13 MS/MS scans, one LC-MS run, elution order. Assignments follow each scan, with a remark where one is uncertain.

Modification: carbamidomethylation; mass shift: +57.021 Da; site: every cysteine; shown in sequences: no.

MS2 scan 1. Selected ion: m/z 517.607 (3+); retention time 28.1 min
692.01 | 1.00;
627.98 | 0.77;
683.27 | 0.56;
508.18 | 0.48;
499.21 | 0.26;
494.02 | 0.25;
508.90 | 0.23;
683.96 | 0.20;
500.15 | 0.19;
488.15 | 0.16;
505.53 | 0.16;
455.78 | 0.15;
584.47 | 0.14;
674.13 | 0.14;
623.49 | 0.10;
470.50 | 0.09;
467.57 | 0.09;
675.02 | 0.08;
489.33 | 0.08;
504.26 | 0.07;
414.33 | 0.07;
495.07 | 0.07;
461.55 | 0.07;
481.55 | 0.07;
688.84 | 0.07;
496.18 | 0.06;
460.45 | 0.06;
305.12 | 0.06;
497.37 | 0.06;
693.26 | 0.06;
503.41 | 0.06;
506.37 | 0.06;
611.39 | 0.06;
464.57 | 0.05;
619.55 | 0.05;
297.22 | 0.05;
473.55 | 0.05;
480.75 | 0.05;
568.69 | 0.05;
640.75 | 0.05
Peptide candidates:
* [Delta:H(2)C(2)]-AAQSNLIHSNKADR (70%)
Labelled peaks: 414.33 (y7++), 584.47 (y10++), 627.98 (y11++), 692.01 (y12++), 297.22 (b3), 611.39 (b6), 688.84 (b13++)

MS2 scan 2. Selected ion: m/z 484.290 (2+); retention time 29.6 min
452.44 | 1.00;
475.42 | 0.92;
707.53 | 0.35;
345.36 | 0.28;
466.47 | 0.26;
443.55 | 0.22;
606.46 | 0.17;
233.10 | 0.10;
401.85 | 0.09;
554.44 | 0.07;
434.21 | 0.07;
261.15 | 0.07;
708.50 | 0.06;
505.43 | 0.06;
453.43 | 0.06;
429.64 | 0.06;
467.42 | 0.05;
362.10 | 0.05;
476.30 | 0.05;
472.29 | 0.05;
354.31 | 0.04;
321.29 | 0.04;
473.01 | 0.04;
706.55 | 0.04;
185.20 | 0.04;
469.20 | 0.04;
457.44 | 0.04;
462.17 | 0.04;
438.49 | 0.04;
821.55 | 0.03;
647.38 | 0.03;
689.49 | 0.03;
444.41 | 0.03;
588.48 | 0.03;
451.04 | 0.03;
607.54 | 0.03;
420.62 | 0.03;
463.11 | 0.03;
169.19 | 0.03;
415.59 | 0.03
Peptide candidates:
* M[Oxidation]LTTAIK[Label:13C(6)15N(2)]R[Label:13C(6)15N(4)] (99%)
Labelled peaks: 185.20 (y1), 321.29 (y2), 505.43 (y4), 606.46 (y5), 707.53 (y6), 354.31 (y6++), 261.15 (b2), 362.10 (b3), 647.38 (b6), 588.48 (y5-H2O), 689.49 (y6-H2O), 345.36 (y6-H2O++), 401.85 (y7-H2O++), 233.10 (a2), 475.42 (parent-H2O++), 607.54 (y5 isotope), 708.50 (y6 isotope)

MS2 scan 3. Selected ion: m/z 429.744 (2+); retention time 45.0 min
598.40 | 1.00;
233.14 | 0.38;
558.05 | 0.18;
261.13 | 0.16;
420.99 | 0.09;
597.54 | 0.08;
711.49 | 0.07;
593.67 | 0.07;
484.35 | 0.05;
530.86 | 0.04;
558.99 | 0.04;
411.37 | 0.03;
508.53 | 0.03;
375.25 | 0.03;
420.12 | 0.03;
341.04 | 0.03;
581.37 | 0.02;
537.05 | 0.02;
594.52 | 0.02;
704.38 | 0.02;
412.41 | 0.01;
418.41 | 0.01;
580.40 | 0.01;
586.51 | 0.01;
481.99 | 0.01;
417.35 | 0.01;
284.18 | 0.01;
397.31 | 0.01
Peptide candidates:
* FINSLEK[Label:13C(6)15N(2)] (99%)
Labelled peaks: 284.18 (y2), 397.31 (y3), 484.35 (y4), 598.40 (y5), 711.49 (y6), 261.13 (b2), 375.25 (b3), 704.38 (b6), 580.40 (y5-H2O), 581.37 (y5-NH3), 233.14 (a2), 420.99 (parent-H2O++)

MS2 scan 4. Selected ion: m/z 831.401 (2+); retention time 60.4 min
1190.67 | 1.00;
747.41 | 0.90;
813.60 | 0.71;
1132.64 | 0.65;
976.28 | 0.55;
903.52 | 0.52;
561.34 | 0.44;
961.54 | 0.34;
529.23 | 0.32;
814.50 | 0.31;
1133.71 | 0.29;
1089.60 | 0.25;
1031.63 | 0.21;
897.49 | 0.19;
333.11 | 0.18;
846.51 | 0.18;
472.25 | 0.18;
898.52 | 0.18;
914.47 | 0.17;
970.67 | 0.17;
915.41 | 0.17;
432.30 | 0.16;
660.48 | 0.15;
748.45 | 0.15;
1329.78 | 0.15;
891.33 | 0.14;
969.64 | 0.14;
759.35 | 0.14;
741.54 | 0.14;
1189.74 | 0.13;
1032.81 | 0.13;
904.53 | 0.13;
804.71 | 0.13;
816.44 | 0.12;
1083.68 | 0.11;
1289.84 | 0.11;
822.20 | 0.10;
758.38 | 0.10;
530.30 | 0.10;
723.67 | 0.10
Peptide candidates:
* EGDKVTGEVQQ[Deamidated]VEDK (30%)
* EGDKVTGEVQ[Deamidated]QVEDK (20%)
Labelled peaks (top candidate): 747.41 (y6), 846.51 (y7), 529.23 (b5), 816.44 (b8), 472.25 (y4-H2O), 897.49 (b9-H2O), 530.30 (b5 isotope), 748.45 (y6 isotope)

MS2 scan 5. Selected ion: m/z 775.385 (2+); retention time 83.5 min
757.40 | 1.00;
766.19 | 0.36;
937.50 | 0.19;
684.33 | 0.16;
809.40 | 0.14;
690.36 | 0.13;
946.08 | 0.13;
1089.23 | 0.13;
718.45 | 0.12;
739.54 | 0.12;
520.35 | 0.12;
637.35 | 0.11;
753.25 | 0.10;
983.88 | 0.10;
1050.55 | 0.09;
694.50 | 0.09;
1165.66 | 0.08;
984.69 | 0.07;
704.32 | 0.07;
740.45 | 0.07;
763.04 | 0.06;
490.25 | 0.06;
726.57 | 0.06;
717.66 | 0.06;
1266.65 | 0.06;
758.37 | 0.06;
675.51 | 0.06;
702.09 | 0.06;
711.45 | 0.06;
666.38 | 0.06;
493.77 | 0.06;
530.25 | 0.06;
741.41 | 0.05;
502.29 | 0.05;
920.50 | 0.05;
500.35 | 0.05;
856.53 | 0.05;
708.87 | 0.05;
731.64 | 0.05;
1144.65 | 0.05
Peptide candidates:
* AVLTDIQN[Deamidated]GNFSNR (98%)
Labelled peaks: 637.35 (y5), 694.50 (y6), 809.40 (y7), 937.50 (y8), 1050.55 (y9), 1165.66 (y10), 1266.65 (y11), 690.36 (y12++), 500.35 (b5), 856.53 (b8), 920.50 (y8-NH3), 766.19 (parent-H2O++)

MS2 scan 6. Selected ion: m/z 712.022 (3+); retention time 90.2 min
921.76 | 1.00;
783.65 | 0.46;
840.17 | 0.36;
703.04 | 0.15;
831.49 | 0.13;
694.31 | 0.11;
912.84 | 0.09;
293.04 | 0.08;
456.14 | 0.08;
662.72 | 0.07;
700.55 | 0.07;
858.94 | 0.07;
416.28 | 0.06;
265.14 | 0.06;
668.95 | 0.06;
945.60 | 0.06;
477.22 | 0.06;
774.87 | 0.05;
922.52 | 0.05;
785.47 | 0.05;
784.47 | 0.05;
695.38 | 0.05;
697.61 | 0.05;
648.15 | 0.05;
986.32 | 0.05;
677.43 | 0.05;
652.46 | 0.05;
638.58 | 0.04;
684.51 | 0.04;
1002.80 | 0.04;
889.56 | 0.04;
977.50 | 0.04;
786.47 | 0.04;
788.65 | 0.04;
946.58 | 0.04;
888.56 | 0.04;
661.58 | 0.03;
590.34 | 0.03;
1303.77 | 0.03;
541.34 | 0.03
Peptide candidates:
* YEYIN[Deamidated]GVHVINPGSISQSR (75%)
* YEYINGVHVIN[Deamidated]PGSISQSR (10%)
Labelled peaks (top candidate): 477.22 (y4), 590.34 (y5), 677.43 (y6), 831.49 (y8), 416.28 (y8++), 945.60 (y9), 648.15 (y12++), 697.61 (y13++), 783.65 (y15++), 840.17 (y16++), 921.76 (y17++), 986.32 (y18++), 293.04 (b2), 456.14 (b3), 977.50 (b8), 1303.77 (b11), 652.46 (b11++), 265.14 (a2), 912.84 (y17-H2O++ or y17-NH3++), 946.58 (y9 isotope)

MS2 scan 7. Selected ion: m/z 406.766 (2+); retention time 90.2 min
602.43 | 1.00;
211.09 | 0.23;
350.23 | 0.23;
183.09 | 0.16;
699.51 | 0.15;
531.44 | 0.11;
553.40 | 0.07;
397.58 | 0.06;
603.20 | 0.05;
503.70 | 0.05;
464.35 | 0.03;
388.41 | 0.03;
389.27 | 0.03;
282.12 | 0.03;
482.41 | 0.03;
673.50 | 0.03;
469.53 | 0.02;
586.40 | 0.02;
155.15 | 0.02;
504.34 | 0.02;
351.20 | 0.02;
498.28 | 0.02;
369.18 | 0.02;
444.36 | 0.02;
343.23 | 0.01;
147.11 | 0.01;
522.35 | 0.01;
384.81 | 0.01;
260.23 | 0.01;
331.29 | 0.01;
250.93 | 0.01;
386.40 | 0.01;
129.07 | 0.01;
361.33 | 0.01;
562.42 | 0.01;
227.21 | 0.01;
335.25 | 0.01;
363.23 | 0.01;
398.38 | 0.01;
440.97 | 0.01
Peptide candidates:
* [Delta:H(2)C(2)]-IAASLALK (65%)
Labelled peaks: 531.44 (y5), 602.43 (y6), 673.50 (y7), 211.09 (b2), 282.12 (b3), 482.41 (b5), 553.40 (b6), 464.35 (b5-H2O), 183.09 (a2)

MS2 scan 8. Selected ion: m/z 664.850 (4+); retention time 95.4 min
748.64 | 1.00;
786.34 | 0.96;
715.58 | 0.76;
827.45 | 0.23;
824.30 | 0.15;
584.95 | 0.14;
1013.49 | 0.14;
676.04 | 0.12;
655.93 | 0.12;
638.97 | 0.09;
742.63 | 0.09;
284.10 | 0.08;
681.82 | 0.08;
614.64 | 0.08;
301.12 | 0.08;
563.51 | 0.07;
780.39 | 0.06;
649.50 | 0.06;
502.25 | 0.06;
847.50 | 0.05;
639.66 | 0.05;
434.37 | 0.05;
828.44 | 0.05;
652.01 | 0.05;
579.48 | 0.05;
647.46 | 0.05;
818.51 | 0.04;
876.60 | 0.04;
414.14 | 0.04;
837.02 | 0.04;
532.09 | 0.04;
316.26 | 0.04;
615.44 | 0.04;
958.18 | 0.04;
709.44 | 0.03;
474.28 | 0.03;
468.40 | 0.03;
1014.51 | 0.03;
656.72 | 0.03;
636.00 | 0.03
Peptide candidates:
* WNIVTQYGTHIDAPIHFVENK[Label:13C(6)15N(2)]R[Label:13C(6)15N(4)] (99%)
Labelled peaks: 876.60 (y15++), 584.95 (y15+++), 958.18 (y16++), 748.64 (y19+++), 786.34 (y20+++), 824.30 (y21+++), 301.12 (b2), 614.64 (b5), 742.63 (b6), 1013.49 (y17-H2O++), 676.04 (y17-H2O+++)

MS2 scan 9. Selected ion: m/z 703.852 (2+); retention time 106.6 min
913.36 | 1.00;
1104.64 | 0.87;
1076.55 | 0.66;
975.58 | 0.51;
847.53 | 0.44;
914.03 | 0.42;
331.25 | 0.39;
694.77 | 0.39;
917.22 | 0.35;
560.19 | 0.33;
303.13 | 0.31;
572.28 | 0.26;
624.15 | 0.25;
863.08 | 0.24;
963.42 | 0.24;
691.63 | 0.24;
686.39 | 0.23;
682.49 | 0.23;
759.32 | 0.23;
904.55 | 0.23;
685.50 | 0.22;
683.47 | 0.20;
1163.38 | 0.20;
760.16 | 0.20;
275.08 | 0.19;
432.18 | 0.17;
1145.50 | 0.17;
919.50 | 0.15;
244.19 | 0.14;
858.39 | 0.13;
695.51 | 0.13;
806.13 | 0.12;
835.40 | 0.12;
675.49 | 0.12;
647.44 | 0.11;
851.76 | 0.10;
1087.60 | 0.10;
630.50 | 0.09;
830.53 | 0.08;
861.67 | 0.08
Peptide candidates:
* [Delta:H(2)C(2)]-FEEQFQQLSPK (80%)
Labelled peaks: 244.19 (y2), 331.25 (y3), 572.28 (y5), 847.53 (y7), 975.58 (y8), 1104.64 (y9), 303.13 (b2), 432.18 (b3), 560.19 (b4), 835.40 (b6), 963.42 (b7), 1076.55 (b8), 682.49 (y6-H2O), 830.53 (y7-NH3), 1087.60 (y9-NH3), 1145.50 (b9-H2O), 275.08 (a2), 694.77 (parent-H2O++)

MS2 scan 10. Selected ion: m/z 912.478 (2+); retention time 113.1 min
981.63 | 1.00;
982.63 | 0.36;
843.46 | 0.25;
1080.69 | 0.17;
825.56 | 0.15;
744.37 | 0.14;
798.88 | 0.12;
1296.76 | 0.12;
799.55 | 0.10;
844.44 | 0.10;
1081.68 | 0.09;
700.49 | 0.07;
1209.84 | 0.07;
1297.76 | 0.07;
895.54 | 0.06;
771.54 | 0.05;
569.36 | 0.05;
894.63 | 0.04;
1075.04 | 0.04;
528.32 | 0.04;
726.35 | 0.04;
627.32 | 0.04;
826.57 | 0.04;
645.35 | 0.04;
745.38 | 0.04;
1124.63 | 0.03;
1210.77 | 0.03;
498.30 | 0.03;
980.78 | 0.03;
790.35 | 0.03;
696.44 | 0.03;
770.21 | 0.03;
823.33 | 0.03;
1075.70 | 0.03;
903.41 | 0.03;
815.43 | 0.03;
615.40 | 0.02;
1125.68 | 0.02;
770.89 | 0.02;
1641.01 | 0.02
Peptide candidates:
* VVEAESEVPLAMAEALR[Label:13C(6)15N(4)] (99%)
Labelled peaks: 498.30 (y4), 569.36 (y5), 700.49 (y6), 771.54 (y7), 981.63 (y9), 1080.69 (y10), 1209.84 (y11), 1296.76 (y12), 528.32 (b5), 615.40 (b6), 744.37 (b7), 843.46 (b8), 1124.63 (b11), 726.35 (b7-H2O), 825.56 (b8-H2O), 815.43 (a8), 745.38 (b7 isotope), 826.57 (b8-H2O isotope), 844.44 (b8 isotope), 982.63 (y9 isotope), 1081.68 (y10 isotope), 1125.68 (b11 isotope), 1210.77 (y11 isotope), 1297.76 (y12 isotope)

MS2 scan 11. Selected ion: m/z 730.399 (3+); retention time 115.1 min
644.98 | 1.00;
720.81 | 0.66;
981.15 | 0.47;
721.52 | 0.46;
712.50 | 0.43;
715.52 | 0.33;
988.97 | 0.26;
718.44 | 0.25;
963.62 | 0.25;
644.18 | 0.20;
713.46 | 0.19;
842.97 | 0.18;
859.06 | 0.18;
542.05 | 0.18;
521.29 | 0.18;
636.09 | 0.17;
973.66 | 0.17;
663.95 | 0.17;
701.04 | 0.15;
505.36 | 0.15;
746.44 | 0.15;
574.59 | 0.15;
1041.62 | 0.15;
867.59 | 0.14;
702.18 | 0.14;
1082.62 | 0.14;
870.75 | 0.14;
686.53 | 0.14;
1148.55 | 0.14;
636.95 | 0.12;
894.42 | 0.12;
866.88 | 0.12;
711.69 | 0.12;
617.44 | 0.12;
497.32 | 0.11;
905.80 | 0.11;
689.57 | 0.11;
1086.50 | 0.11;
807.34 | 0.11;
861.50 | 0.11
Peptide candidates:
* [Delta:H(2)C(2)]-HGTIALIEEGTPVVGLATQEK (35%)
Labelled peaks: 505.36 (y4), 689.57 (y6), 746.44 (y7), 1041.62 (y10), 521.29 (y10++), 861.50 (b8), 1148.55 (b11), 807.34 (b16++), 663.95 (b13-H2O++)

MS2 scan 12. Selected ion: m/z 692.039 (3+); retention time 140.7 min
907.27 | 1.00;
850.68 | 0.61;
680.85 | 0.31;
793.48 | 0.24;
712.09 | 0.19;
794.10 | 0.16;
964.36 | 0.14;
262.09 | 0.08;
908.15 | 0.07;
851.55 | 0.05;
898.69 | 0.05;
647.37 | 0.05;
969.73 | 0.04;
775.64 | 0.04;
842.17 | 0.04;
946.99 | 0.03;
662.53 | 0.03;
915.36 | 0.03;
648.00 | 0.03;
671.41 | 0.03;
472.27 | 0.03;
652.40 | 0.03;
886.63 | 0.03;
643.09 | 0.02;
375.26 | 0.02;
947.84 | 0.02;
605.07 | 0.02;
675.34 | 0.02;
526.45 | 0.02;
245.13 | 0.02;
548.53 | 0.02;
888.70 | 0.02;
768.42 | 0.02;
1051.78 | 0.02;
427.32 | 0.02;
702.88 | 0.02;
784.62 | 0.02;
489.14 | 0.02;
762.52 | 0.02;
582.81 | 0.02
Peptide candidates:
* FNLNYEEIYILNHILR[Label:13C(6)15N(4)] (99%)
Labelled peaks: 548.53 (y4), 662.53 (y5), 775.64 (y6), 888.70 (y7), 1051.78 (y8), 526.45 (y8++), 647.37 (y10++), 712.09 (y11++), 793.48 (y12++), 850.68 (y13++), 907.27 (y14++), 964.36 (y15++), 262.09 (b2), 375.26 (b3), 652.40 (b5), 472.27 (b4-NH3)

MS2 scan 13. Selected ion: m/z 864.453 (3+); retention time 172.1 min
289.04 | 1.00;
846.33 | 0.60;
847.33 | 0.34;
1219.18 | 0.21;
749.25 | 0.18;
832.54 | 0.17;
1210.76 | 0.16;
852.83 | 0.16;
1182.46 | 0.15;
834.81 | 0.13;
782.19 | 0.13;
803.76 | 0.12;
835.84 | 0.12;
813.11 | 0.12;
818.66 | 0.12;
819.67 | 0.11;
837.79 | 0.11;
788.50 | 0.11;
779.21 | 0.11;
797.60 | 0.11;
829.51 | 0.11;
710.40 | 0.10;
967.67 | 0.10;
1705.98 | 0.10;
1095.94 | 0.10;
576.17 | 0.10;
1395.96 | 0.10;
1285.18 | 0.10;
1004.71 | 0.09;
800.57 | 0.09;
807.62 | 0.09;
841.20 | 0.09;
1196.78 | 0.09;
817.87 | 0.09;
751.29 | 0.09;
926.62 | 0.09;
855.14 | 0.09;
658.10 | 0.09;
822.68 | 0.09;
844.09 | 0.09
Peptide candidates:
* ALLDHEQFNVDIQTGLSEEALIK[Label:13C(6)15N(2)] (90%)
Labelled peaks: 710.40 (y6), 797.60 (y7), 967.67 (y9), 1196.78 (y11), 807.62 (b7), 1395.96 (b12), 813.11 (b14++), 1219.18 (b22++), 832.54 (b15-H2O++), 926.62 (a8), 841.20 (y22+++ or b15++)

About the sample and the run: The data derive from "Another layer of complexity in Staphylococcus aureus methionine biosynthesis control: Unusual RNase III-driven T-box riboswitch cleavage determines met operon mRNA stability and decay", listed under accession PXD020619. The origin of the sample is Staphylococcus aureus subsp. aureus str. Newman. Protease for the digest: trypsin. Ion dissociation was performed by CID. Fragment masses are of low resolution, good to about 0.5 m/z.